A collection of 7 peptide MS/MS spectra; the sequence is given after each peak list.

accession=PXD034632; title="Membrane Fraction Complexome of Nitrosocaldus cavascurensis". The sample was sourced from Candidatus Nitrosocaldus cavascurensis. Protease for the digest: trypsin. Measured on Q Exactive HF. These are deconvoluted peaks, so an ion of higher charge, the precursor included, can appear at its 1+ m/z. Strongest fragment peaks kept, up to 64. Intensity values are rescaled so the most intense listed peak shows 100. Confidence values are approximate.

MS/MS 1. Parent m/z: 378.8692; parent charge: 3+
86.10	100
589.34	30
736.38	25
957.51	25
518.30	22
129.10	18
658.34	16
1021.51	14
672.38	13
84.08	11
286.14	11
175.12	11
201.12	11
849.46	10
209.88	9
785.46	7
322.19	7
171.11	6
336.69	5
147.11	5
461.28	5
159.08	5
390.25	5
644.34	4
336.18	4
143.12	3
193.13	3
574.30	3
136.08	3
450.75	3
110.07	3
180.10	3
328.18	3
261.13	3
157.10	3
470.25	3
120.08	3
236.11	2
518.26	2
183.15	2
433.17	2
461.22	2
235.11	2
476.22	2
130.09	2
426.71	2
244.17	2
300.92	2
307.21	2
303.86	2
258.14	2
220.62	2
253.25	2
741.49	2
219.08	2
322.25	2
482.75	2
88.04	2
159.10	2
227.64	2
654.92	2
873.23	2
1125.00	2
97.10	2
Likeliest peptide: LGDIM[Oxidation]AGASKR [99%]
Fragment annotation:
86.10	100 <immonium L/I>
589.34	30 <y6>
736.38	25 <y7>
957.51	25 <y10-CH4SO>
518.30	22 <y5>
129.10	18 <?>
658.34	16 <?>
1021.51	14 <y10>
672.38	13 <y7-CH4SO>
84.08	11 <immonium K-NH3>
286.14	11 <b3>
175.12	11 <y1>
201.12	11 <?>
849.46	10 <y8>
209.88	9 <?>
785.46	7 <y8-CH4SO>
322.19	7 <?>
171.11	6 <b2>
336.69	5 <?>
147.11	5 <?>
461.28	5 <y4>
159.08	5 <internal-AS>
390.25	5 <y3>
644.34	4 <?>
336.18	4 <?>
143.12	3 <a2>
193.13	3 <?>
574.30	3 <?>
136.08	3 <?>
450.75	3 <y9-CH4SO++>
110.07	3 <?>
180.10	3 <?>
328.18	3 <?>
261.13	3 <internal-IM[Oxidation]>
157.10	3 <?>
470.25	3 <?>
120.08	3 <?>
236.11	2 <?>
518.26	2 <?>
183.15	2 <?>
433.17	2 <internal-GDIM[Oxidation]>
461.22	2 <?>
235.11	2 <?>
476.22	2 <?>
130.09	2 <?>
426.71	2 <?>
244.17	2 <?>
300.92	2 <?>
307.21	2 <?>
303.86	2 <?>
258.14	2 <a3>
220.62	2 <?>
253.25	2 <?>
741.49	2 <?>
219.08	2 <internal-M[Oxidation]A>
322.25	2 <?>
482.75	2 <y9++>
88.04	2 <immonium D>
159.10	2 <?>
227.64	2 <?>
654.92	2 <?>
873.23	2 <?>
1125.00	2 <?>
97.10	2 <?>

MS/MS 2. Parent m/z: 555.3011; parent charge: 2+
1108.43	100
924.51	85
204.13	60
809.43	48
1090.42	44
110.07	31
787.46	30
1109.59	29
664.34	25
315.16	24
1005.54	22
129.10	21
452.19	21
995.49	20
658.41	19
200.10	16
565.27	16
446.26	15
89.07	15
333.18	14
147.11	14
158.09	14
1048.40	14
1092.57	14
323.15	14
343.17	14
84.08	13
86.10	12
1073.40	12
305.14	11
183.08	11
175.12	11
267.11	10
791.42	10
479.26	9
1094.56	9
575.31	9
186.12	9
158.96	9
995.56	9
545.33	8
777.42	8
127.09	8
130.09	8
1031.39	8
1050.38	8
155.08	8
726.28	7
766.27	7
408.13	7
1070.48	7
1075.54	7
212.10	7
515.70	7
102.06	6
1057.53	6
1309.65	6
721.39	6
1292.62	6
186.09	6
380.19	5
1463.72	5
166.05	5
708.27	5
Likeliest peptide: NAHELVLEGK [99%]
Fragment annotation:
1108.43	100 <?>
924.51	85 <y8>
204.13	60 <y2>
809.43	48 <?>
1090.42	44 <?>
110.07	31 <immonium H>
787.46	30 <y7>
1109.59	29 <prec>
664.34	25 <b6>
315.16	24 <y3-H2O>
1005.54	22 <?>
129.10	21 <y1-H2O>
452.19	21 <b4>
995.49	20 <?>
658.41	19 <y6>
200.10	16 <?>
565.27	16 <b5>
446.26	15 <y4>
89.07	15 <?>
333.18	14 <y3>
147.11	14 <y1>
158.09	14 <a2>
1048.40	14 <?>
1092.57	14 <?>
323.15	14 <b3>
343.17	14 <?>
84.08	13 <immonium K-NH3>
86.10	12 <immonium L/I>
1073.40	12 <?>
305.14	11 <b3-H2O>
183.08	11 <?>
175.12	11 <?>
267.11	10 <internal-HE>
791.42	10 <?>
479.26	9 <internal-HELV>
1094.56	9 <?>
575.31	9 <?>
186.12	9 <y2-H2O>
158.96	9 <?>
995.56	9 <y9>
545.33	8 <y5>
777.42	8 <b7>
127.09	8 <?>
130.09	8 <y1-NH3>
1031.39	8 <?>
1050.38	8 <?>
155.08	8 <?>
726.28	7 <?>
766.27	7 <?>
408.13	7 <?>
1070.48	7 <?>
1075.54	7 <?>
212.10	7 <?>
515.70	7 <?>
102.06	6 <immonium E>
1057.53	6 <?>
1309.65	6 <?>
721.39	6 <?>
1292.62	6 <?>
186.09	6 <b2>
380.19	5 <internal-HEL>
1463.72	5 <?>
166.05	5 <?>
708.27	5 <?>

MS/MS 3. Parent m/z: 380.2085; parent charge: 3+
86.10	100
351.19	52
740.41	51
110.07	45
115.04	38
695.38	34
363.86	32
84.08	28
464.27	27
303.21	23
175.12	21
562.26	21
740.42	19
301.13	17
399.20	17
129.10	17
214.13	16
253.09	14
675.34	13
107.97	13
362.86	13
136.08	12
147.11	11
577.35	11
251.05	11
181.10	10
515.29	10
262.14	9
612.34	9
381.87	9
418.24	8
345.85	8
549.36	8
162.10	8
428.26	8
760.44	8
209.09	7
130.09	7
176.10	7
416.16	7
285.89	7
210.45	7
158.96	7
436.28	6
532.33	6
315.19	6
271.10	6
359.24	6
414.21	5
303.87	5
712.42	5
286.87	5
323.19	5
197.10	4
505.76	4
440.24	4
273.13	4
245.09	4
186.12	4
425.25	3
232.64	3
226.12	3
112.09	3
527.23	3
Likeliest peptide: GRHILYHDK [99%]
Fragment annotation:
86.10	100 <immonium L/I>
351.19	52 <b3>
740.41	51 <?>
110.07	45 <immonium H>
115.04	38 <?>
695.38	34 <?>
363.86	32 <?>
84.08	28 <immonium K-NH3>
464.27	27 <b4>
303.21	23 <?>
175.12	21 <?>
562.26	21 <y4>
740.42	19 <b6>
301.13	17 <internal-YH>
399.20	17 <y3>
129.10	17 <y1-H2O>
214.13	16 <b2>
253.09	14 <internal-HD>
675.34	13 <y5>
107.97	13 <?>
362.86	13 <?>
136.08	12 <immonium Y>
147.11	11 <y1>
577.35	11 <b5>
251.05	11 <?>
181.10	10 <?>
515.29	10 <?>
262.14	9 <y2>
612.34	9 <?>
381.87	9 <?>
418.24	8 <?>
345.85	8 <?>
549.36	8 <a5>
162.10	8 <?>
428.26	8 <?>
760.44	8 <?>
209.09	7 <?>
130.09	7 <y1-NH3>
176.10	7 <b3++>
416.16	7 <internal-YHD>
285.89	7 <?>
210.45	7 <?>
158.96	7 <?>
436.28	6 <a4>
532.33	6 <?>
315.19	6 <?>
271.10	6 <?>
359.24	6 <?>
414.21	5 <internal-LYH>
303.87	5 <?>
712.42	5 <a6>
286.87	5 <?>
323.19	5 <a3>
197.10	4 <b2-NH3>
505.76	4 <?>
440.24	4 <?>
273.13	4 <internal-YH-CO>
245.09	4 <?>
186.12	4 <?>
425.25	3 <?>
232.64	3 <b4++>
226.12	3 <?>
112.09	3 <immonium R-NH3>
527.23	3 <?>

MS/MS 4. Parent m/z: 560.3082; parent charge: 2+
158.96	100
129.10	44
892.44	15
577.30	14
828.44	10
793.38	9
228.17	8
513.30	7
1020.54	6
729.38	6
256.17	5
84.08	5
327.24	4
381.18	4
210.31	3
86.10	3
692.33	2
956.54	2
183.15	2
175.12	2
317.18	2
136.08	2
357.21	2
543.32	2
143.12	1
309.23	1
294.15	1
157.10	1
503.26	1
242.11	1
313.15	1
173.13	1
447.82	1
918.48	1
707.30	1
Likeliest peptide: VKVTDPVSM[Oxidation]K [99%]
Fragment annotation:
158.96	100 <?>
129.10	44 <y1-H2O>
892.44	15 <y8>
577.30	14 <y5>
828.44	10 <y8-CH4SO>
793.38	9 <y7>
228.17	8 <b2>
513.30	7 <y5-CH4SO>
1020.54	6 <y9>
729.38	6 <y7-CH4SO>
256.17	5 <?>
84.08	5 <immonium K-NH3>
327.24	4 <b3>
381.18	4 <y3>
210.31	3 <?>
86.10	3 <?>
692.33	2 <y6>
956.54	2 <y9-CH4SO>
183.15	2 <?>
175.12	2 <?>
317.18	2 <y3-CH4SO>
136.08	2 <?>
357.21	2 <?>
543.32	2 <b5>
143.12	1 <?>
309.23	1 <b3-H2O>
294.15	1 <y2>
157.10	1 <?>
503.26	1 <?>
242.11	1 <?>
313.15	1 <?>
173.13	1 <?>
447.82	1 <?>
918.48	1 <?>
707.30	1 <?>

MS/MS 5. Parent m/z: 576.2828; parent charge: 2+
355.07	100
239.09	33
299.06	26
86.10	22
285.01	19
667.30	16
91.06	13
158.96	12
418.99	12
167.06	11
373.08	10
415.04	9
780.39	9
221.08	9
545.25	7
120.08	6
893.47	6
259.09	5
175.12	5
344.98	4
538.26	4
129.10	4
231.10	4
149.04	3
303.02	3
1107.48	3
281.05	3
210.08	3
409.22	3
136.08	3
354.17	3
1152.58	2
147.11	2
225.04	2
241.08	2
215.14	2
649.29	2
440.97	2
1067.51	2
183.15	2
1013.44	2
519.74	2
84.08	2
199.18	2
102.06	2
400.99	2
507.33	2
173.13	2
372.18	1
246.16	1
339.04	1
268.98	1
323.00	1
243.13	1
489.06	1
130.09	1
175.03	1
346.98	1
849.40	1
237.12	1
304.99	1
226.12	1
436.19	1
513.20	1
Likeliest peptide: EELLEEYAR [99%]
Fragment annotation:
355.07	100 <?>
239.09	33 <?>
299.06	26 <?>
86.10	22 <immonium L/I>
285.01	19 <?>
667.30	16 <y5>
91.06	13 <?>
158.96	12 <?>
418.99	12 <?>
167.06	11 <?>
373.08	10 <?>
415.04	9 <?>
780.39	9 <y6>
221.08	9 <?>
545.25	7 <?>
120.08	6 <?>
893.47	6 <y7>
259.09	5 <b2>
175.12	5 <y1>
344.98	4 <?>
538.26	4 <y4>
129.10	4 <?>
231.10	4 <a2>
149.04	3 <?>
303.02	3 <?>
1107.48	3 <?>
281.05	3 <?>
210.08	3 <?>
409.22	3 <y3>
136.08	3 <immonium Y>
354.17	3 <b3-H2O>
1152.58	2 <?>
147.11	2 <?>
225.04	2 <?>
241.08	2 <b2-H2O>
215.14	2 <?>
649.29	2 <y5-H2O>
440.97	2 <?>
1067.51	2 <?>
183.15	2 <?>
1013.44	2 <?>
519.74	2 <?>
84.08	2 <?>
199.18	2 <?>
102.06	2 <a1>
400.99	2 <?>
507.33	2 <?>
173.13	2 <?>
372.18	1 <b3>
246.16	1 <y2>
339.04	1 <?>
268.98	1 <?>
323.00	1 <?>
243.13	1 <?>
489.06	1 <?>
130.09	1 <?>
175.03	1 <?>
346.98	1 <?>
849.40	1 <?>
237.12	1 <?>
304.99	1 <?>
226.12	1 <?>
436.19	1 <?>
513.20	1 <?>

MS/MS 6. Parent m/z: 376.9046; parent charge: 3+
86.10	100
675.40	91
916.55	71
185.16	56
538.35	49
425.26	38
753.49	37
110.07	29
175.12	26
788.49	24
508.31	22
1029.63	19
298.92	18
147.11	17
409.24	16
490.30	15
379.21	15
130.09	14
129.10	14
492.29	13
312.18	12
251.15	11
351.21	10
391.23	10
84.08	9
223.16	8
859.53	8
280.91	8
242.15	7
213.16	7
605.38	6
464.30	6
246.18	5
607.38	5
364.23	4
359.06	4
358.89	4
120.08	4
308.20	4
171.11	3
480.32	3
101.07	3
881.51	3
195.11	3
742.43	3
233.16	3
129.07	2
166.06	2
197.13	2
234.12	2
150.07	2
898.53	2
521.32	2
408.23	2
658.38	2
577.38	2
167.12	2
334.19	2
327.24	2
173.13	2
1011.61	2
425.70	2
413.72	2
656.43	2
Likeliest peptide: VIGALHILHR [99%]
Fragment annotation:
86.10	100 <immonium L/I>
675.40	91 <y5>
916.55	71 <y8>
185.16	56 <a2>
538.35	49 <y4>
425.26	38 <y3>
753.49	37 <?>
110.07	29 <immonium H>
175.12	26 <y1>
788.49	24 <y6>
508.31	22 <?>
1029.63	19 <y9>
298.92	18 <?>
147.11	17 <?>
409.24	16 <?>
490.30	15 <?>
379.21	15 <internal-GALH>
130.09	14 <?>
129.10	14 <?>
492.29	13 <?>
312.18	12 <y2>
251.15	11 <internal-LH>
351.21	10 <?>
391.23	10 <?>
84.08	9 <?>
223.16	8 <internal-LH-CO>
859.53	8 <y7>
280.91	8 <?>
242.15	7 <internal-IGA>
213.16	7 <b2>
605.38	6 <?>
464.30	6 <?>
246.18	5 <?>
607.38	5 <?>
364.23	4 <internal-LHI>
359.06	4 <?>
358.89	4 <?>
120.08	4 <?>
308.20	4 <?>
171.11	3 <internal-IG>
480.32	3 <?>
101.07	3 <internal-GA-CO>
881.51	3 <?>
195.11	3 <?>
742.43	3 <?>
233.16	3 <?>
129.07	2 <internal-GA>
166.06	2 <?>
197.13	2 <?>
234.12	2 <?>
150.07	2 <?>
898.53	2 <?>
521.32	2 <y4-NH3>
408.23	2 <y3-NH3>
658.38	2 <y5-NH3>
577.38	2 <?>
167.12	2 <?>
334.19	2 <?>
327.24	2 <?>
173.13	2 <?>
1011.61	2 <?>
425.70	2 <?>
413.72	2 <?>
656.43	2 <?>

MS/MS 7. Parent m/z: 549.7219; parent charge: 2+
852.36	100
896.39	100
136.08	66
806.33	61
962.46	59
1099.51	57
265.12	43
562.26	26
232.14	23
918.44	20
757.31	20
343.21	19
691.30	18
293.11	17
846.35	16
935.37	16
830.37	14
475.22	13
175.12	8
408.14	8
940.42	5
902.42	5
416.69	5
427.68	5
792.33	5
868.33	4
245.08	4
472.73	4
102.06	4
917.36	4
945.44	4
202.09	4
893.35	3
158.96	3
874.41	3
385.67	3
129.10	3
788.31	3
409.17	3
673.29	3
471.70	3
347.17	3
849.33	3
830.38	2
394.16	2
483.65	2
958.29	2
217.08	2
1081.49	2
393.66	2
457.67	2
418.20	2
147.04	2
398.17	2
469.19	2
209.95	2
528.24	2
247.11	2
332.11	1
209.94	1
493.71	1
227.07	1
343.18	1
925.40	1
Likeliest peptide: YEDESGADGR [99%]
Fragment annotation:
852.36	100 <?>
896.39	100 <?>
136.08	66 <immonium Y>
806.33	61 <y8>
962.46	59 <?>
1099.51	57 <?>
265.12	43 <a2>
562.26	26 <y6>
232.14	23 <y2>
918.44	20 <?>
757.31	20 <?>
343.21	19 <?>
691.30	18 <y7>
293.11	17 <b2>
846.35	16 <?>
935.37	16 <y9>
830.37	14 <?>
475.22	13 <y5>
175.12	8 <y1>
408.14	8 <b3>
940.42	5 <?>
902.42	5 <?>
416.69	5 <?>
427.68	5 <?>
792.33	5 <?>
868.33	4 <?>
245.08	4 <?>
472.73	4 <?>
102.06	4 <immonium E>
917.36	4 <y9-H2O>
945.44	4 <?>
202.09	4 <?>
893.35	3 <?>
158.96	3 <?>
874.41	3 <?>
385.67	3 <?>
129.10	3 <?>
788.31	3 <y8-H2O>
409.17	3 <?>
673.29	3 <y7-H2O>
471.70	3 <?>
347.17	3 <y3>
849.33	3 <?>
830.38	2 <?>
394.16	2 <?>
483.65	2 <?>
958.29	2 <?>
217.08	2 <?>
1081.49	2 <?>
393.66	2 <?>
457.67	2 <?>
418.20	2 <y4>
147.04	2 <?>
398.17	2 <?>
469.19	2 <?>
209.95	2 <?>
528.24	2 <?>
247.11	2 <?>
332.11	1 <internal-DES>
209.94	1 <?>
493.71	1 <?>
227.07	1 <?>
343.18	1 <?>
925.40	1 <?>